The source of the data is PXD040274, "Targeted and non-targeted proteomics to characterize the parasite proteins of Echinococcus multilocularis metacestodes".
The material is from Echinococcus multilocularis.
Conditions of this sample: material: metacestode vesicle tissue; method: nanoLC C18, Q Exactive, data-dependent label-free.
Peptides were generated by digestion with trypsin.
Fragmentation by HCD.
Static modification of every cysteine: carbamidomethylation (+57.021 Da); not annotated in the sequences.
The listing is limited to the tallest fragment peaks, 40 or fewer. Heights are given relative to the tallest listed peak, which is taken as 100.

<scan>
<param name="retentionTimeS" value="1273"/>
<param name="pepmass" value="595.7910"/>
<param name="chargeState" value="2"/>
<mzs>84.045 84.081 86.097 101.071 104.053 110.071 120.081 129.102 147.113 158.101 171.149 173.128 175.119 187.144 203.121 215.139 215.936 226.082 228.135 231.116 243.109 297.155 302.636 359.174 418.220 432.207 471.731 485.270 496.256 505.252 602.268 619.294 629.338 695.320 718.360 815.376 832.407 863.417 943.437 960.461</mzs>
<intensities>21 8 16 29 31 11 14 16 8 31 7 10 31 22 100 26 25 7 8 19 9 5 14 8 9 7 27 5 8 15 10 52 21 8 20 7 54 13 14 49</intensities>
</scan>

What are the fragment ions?
y1+ +R	175.119
y3+ +GW	418.220
y4+ +S	505.252
y5+ +N	619.294
y6+ +V	718.360
y7+ +N	832.407
y8+ +Q	960.461
b2+ +MV	231.116
b3+ +Q	359.174
y5-NH3+	602.268
y7-NH3+	815.376
y8-NH3+	943.437
y8-H2O++	471.731
a2+	203.121
int. VQ	228.135
int. QN	243.109
imm Q-NH3	84.045
imm Q	101.071
imm M	104.053

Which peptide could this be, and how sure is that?
MVQNVNSGWR
ID confidence: 0.99

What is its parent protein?
SPRY domain containing protein (EmuJ_000446700, A0A068XYB7), residues 793 to 802.

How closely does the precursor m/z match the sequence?
That is an error of +1.0 ppm, since the calculated m/z is 595.7904.

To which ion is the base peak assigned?
The ion observed at m/z 203.121 is a2+. It represents the first 2 residues (MV), charge 1+, minus CO.

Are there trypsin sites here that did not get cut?
There are none.